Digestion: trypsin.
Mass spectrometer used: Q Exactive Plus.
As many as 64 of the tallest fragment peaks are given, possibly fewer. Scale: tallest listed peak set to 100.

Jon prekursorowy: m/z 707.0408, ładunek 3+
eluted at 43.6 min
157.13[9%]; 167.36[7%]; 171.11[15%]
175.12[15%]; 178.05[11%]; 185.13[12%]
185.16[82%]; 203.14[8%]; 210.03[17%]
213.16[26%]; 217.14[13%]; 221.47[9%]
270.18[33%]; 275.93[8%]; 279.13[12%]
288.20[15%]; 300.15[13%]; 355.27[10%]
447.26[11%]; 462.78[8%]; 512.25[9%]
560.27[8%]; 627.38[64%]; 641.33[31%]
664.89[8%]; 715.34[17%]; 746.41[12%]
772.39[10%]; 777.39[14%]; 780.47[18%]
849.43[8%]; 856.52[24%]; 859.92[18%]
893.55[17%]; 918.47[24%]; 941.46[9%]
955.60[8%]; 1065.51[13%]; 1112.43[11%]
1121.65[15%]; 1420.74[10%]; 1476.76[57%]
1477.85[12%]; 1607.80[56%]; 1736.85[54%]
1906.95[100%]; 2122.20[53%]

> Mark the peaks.
y1 +R = 175.12, y2 +L = 288.20, y5 +PLE = 627.38, y7 +TK = 856.52, y8 +V = 955.60, y13 = 1476.76, y14 +M = 1607.80, y15 +E = 1736.85, y17 +GL = 1906.95, b2 +IV = 213.16, b3 +G = 270.18, y15-18^2 = 859.92, a2 = 185.16, int GL = 171.11, int GLE = 300.15

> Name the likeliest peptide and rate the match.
{"IVGLEMGADDYVTKPLELR": "99%"}

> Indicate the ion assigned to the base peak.
That peak, m/z 1906.95, is y17: the last 17 residues (GLEMGADDYVTKPLELR), charge 1+.

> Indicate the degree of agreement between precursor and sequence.
That is an error of -1.2 ppm, since the calculated m/z is 707.0416.

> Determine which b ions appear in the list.
b2 and b3.